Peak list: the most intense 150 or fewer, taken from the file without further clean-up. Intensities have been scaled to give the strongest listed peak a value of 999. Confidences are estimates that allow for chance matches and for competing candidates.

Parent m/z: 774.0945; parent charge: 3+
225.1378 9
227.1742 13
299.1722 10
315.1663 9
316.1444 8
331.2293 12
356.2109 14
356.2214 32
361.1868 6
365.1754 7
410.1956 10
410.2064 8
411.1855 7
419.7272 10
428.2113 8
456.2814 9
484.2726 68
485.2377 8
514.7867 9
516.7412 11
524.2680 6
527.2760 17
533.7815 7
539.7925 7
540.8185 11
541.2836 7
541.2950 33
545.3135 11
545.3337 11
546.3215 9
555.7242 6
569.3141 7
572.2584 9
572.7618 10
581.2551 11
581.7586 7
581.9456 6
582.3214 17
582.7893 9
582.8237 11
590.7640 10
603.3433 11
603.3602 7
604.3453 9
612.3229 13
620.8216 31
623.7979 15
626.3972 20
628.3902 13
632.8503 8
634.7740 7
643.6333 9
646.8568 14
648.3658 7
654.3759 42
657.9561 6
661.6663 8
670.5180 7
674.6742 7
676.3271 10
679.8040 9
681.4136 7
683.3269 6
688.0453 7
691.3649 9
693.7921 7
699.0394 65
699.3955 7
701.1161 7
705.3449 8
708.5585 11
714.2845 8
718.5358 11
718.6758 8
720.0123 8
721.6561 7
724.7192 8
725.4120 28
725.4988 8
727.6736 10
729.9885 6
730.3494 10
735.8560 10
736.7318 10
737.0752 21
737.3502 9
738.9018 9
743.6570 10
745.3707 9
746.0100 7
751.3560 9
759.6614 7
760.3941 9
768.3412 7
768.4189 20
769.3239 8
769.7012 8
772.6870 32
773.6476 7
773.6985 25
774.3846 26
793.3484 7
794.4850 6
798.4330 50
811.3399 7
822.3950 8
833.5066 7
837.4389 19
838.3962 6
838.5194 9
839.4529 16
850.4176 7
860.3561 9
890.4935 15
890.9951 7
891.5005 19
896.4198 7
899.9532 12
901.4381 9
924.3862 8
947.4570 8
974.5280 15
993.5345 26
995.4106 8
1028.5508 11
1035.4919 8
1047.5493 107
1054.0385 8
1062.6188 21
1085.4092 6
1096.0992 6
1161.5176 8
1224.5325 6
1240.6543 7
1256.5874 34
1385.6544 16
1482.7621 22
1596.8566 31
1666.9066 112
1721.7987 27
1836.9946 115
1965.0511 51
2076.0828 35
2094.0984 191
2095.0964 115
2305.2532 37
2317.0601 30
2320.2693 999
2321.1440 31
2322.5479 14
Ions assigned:
* 331.2293 = y3 +LAK
* 545.3337 = y5 +DV
* 1028.5508 = y10
* 514.7867 = y10^2+
* 1240.6543 = y12 +PD
* 620.8216 = y12^2+
* 1482.7621 = y14 +NK
* 798.4330 = y15^2+ +L
* 1666.9066 = y16 +A
* 890.4935 = y17^2+ +I
* 1836.9946 = y18 +G
* 1965.0511 = y19 +Q
* 2094.0984 = y20 +E
* 1047.5493 = y20^2+
* 227.1742 = b2 +LI
* 356.2214 = b3 +E
* 484.2726 = b4 +Q
* 541.2950 = b5 +G
* 654.3759 = b6 +I
* 725.4120 = b7 +A
* 540.8185 = b10^2+ +LNK
* 646.8568 = b12^2+ +PD
* 738.9018 = b14^2+ +PS
* 974.5280 = y19-NH3^2+
* 2076.0828 = y20-H2O
* 524.2680 = b5-NH3
* 1062.6188 = b10-H2O
* 456.2814 = a4
* 768.4189 = p-NH3^3+
* 2320.2693 = p
* 428.2113 = IEQG internal
* 890.9951 = y17^2+ 13C
* 2095.0964 = y20 13C
Interpretation: LIEQGIALNKPDPSDAIDVLAK
Reliability: 0.99
Modified residues: none
Theoretical neutral mass: 2319.2686 Da
Precursor mass error: -3.0 ppm
Bond coverage: 12 of 21
Species: Akkermansia muciniphila
Neutral mass: 2319.262 Da

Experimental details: Sample origin: Akkermansia muciniphila ATCC BAA-835. The sample: strain: ATCC BAA-835; treatment: monoculture; medium: BHI base medium; material: cell pellet; time: 24 h. Protease: trypsin. The spectra were recorded on timsTOF Pro.